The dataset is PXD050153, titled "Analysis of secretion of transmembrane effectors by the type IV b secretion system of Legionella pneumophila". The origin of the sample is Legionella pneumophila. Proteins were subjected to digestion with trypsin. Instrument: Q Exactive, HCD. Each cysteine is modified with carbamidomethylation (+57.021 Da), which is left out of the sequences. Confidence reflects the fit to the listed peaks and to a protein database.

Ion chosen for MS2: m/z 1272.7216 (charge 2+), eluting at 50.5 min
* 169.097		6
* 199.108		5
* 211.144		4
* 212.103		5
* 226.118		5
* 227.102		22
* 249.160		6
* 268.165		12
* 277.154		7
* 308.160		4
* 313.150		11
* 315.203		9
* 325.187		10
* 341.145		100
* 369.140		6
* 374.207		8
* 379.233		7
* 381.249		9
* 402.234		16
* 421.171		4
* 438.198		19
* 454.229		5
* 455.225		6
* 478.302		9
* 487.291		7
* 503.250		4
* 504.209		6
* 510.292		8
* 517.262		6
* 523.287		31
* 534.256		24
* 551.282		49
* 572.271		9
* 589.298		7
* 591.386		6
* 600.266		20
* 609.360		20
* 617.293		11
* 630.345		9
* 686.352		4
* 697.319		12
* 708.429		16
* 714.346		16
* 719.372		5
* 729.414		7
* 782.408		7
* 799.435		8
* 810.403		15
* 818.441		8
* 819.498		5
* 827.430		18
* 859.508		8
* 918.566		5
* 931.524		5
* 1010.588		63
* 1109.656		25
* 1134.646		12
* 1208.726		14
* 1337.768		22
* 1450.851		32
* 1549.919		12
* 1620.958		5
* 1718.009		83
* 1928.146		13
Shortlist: {"YLPENPLPAVIEVVPALVIDSPAK": "almost certain"}
Formula: C120H194N26O34
Mass error: +1.4 ppm
Share of listed intensity explained: 83%
Observed mass: 2543.429 Da
Ions assigned: 315.203 -> y3, 402.234 -> y4, 517.262 -> y5, 630.345 -> y6, 729.414 -> y7, 1010.588 -> y10, 1109.656 -> y11, 1208.726 -> y12, 1337.768 -> y13, 1450.851 -> y14, 1549.919 -> y15, 1620.958 -> y16, 1718.009 -> y17, 859.508 -> y17++, 1928.146 -> y19, 1134.646 -> y22++, 277.154 -> b2, 374.207 -> b3, 503.250 -> b4, 617.293 -> b5, 714.346 -> b6, 827.430 -> b7, 600.266 -> b5-NH3, 697.319 -> b6-NH3, 810.403 -> b7-NH3, 249.160 -> a2, 589.298 -> a5, 686.352 -> a6, 799.435 -> a7, 169.097 -> int PA, 199.108 -> int PE-CO, 211.144 -> int LP, 212.103 -> int NP, 227.102 -> int PE, 268.165 -> int PAV, 325.187 -> int NPL, 341.145 -> int PEN, 379.233 -> int PLPA, 381.249 -> int LPAV, 438.198 -> int PENP, 454.229 -> int LPEN, 478.302 -> int PLPAV, 510.292 -> int PAVIE, 551.282 -> int PENPL, 591.386 -> int PLPAVI, 609.360 -> int PAVIEV